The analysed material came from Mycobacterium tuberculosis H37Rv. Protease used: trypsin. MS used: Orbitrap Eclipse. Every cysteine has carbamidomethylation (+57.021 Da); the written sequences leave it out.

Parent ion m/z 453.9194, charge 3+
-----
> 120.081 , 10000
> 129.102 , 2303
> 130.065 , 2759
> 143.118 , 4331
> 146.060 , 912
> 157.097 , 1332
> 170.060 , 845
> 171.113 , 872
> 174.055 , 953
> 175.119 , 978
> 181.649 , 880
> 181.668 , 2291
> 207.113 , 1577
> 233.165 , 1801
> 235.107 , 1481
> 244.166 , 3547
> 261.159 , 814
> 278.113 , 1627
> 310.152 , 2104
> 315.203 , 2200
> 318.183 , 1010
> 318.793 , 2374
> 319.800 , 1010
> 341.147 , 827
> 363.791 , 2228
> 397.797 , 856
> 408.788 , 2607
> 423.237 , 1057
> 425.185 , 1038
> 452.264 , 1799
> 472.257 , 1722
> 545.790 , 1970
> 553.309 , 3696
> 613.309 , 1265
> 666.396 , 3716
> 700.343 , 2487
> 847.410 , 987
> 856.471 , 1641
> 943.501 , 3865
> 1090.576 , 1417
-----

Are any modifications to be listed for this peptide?
Yes, modified as follows: oxidation to kynurenine on W6.

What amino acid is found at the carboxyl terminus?
Lysine, i.e. K.

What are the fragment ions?
244.166 y_2, 315.203 y_3, 452.264 y_4, 553.309 y_5, 666.396 y_6, 856.471 y_7, 943.501 y_8, 472.257 y_8^2+, 1090.576 y_9, 545.790 y_9^2+, 157.097 b_2, 129.102 a_2, 143.118 int. GI-CO, 171.113 int. GI, 207.113 int. FS-CO, 233.165 int. IF-CO, 235.107 int. FS, 261.159 int. IF, 278.113 int. SW[+3.9949], 310.152 int. THA, 318.183 int. GIF, 423.237 int. ITHA, 425.185 int. FSW[+3.9949], 120.081 imm F

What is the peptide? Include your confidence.
VGIFSW[+3.9949]ITHAPK
Confidence: 0.90

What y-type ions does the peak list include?
y2, y3, y4, y5, y6, y7, y8 and y9.

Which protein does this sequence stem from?
Replicative DNA helicase DnaB (dnaB, P9WMR3), residues 658 to 669.

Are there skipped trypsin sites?
No, none.

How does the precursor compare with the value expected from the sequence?
Calculation gives m/z 453.9188, hence an error of +1.2 ppm.